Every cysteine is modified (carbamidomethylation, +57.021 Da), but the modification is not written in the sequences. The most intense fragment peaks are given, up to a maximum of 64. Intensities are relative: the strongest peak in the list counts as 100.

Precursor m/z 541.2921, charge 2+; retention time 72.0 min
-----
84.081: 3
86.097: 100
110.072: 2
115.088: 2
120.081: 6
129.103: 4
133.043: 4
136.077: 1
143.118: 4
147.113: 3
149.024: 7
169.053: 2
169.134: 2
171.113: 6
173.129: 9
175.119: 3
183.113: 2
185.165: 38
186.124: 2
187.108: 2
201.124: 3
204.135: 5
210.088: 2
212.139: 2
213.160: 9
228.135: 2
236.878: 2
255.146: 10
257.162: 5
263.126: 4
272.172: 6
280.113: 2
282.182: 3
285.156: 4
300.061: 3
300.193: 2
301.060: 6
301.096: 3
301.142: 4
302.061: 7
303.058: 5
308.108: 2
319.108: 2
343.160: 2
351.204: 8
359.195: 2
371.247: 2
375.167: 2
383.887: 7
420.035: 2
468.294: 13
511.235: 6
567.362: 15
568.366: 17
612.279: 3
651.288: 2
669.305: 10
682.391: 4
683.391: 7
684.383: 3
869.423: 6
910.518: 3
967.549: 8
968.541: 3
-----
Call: LVSLGTCFGK
Estimated confidence: 99%
Modifications: only the fixed ones; Elemental formula: C48H80N12O14S; Calculated monoisotopic mass: 1080.5638 Da; Precursor error: +5.4 ppm; Intensity explained: 59%; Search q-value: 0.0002; Protein match: 60S ribosome subunit biogenesis protein NIP7 homolog (NIP7, Q9Y221); Residues: 63-72; Neutral mass: 1080.570 Da
Matched peaks:
  84.081 Imm-K-NH3
  86.097 Imm-L/I
  120.081 Imm-F
  129.103 y1-H2O
  133.043 Imm-C(cam)
  143.118 int. LG-CO
  147.113 y1
  171.113 int. LG
  173.129 int. SL-CO
  183.113 int. SL-H2O
  185.165 a2
  186.124 y2-H2O
  187.108 y2-NH3
  201.124 int. SL
  204.135 y2
  213.160 b2
  280.113 int. CF-CO
  282.182 b3-H2O
  300.193 b3
  301.096 int. GTC-H2O
  308.108 int. CF
  319.108 int. GTC
  351.204 y3
  359.195 int. SLGT
  511.235 y4
  612.279 y5
  651.288 y6-H2O
  669.305 y6
  869.423 y8

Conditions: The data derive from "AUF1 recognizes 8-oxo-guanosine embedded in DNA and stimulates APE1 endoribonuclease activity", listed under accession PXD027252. The sample was prepared from Homo sapiens. The proteins had been digested by trypsin. Spectra from Q Exactive, fragmentation method HCD.